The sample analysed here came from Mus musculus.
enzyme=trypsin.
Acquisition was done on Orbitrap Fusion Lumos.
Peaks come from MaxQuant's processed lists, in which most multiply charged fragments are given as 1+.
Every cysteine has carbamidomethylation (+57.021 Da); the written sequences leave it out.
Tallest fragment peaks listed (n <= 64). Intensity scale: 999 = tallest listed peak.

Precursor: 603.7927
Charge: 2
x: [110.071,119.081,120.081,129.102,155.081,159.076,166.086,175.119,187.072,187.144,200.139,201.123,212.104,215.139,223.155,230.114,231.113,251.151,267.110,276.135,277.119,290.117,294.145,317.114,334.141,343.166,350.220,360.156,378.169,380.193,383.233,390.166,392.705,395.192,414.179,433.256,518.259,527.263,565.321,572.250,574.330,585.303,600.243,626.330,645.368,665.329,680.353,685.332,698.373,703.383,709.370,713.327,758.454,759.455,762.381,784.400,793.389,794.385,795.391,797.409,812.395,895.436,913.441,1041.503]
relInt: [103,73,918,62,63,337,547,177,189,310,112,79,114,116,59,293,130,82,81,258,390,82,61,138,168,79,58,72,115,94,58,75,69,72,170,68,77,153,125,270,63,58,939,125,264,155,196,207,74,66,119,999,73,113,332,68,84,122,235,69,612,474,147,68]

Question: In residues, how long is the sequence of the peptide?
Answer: The peptide has 10 residues.

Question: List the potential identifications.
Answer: DAFEHIVTQF - 99%

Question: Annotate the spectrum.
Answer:
- immonium H, 110.071
- immonium F, 120.081
- a(2), 159.076
- y(1), 166.086
- b(2), 187.072
- internal VT, 201.123
- internal TQ-H2O, 212.104
- internal HI-CO, 223.155
- internal TQ, 230.114
- internal HI, 251.151
- internal EH, 267.110
- y(2)-H2O, 276.135
- y(2)-NH3, 277.119
- y(2), 294.145
- b(3), 334.141
- internal HIV, 350.220
- y(3)-NH3, 378.169
- internal EHI, 380.193
- y(3), 395.192
- internal FEH, 414.179
- internal FEHI, 527.263
- a(5), 572.250
- b(5), 600.243
- a(6), 685.332
- b(6), 713.327
- a(7), 784.400
- b(7)-H2O, 794.385
- b(7), 812.395
- b(8)-H2O, 895.436
- b(8), 913.441
- b(9), 1041.503

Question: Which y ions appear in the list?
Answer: y1, y2 and y3.

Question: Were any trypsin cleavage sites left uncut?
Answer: None present.

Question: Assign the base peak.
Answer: The m/z 713.327 peak is b(6), meaning the first 6 residues (DAFEHI), charge 1+.